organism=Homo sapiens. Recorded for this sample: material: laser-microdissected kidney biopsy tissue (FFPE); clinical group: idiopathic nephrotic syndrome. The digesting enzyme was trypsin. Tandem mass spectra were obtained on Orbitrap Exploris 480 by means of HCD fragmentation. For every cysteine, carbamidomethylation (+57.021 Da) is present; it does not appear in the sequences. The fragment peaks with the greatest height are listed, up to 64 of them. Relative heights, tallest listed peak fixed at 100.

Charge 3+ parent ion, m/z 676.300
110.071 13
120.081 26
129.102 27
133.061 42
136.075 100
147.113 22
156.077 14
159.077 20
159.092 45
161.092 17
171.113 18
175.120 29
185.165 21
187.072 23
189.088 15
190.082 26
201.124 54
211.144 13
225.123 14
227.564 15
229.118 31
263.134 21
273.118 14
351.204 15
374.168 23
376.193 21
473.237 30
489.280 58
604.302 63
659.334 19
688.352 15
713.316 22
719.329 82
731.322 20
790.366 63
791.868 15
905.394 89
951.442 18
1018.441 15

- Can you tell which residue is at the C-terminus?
  Arginine [R].

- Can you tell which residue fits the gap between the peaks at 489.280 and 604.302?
  The residue matching the gap of 115.022 is aspartate (D), residue mass 115.027.

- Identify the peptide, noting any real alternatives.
  - TSGQVEEYDLDADDINSR (99%)

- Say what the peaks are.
  136.075: immonium Y, 159.077: internal DA-CO, 161.092: a2+, 175.120: y1+, 187.072: internal DA, 189.088: b2+, 201.124: internal VE-CO, 229.118: internal VE, 273.118: internal SGQ, 374.168: b4+, 376.193: y3+, 473.237: b5+, 489.280: y4+, 604.302: y5+, 713.316: y12++, 719.329: y6+, 731.322: b7+, 790.366: y7+, 905.394: y8+

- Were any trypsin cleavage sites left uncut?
  None were missed.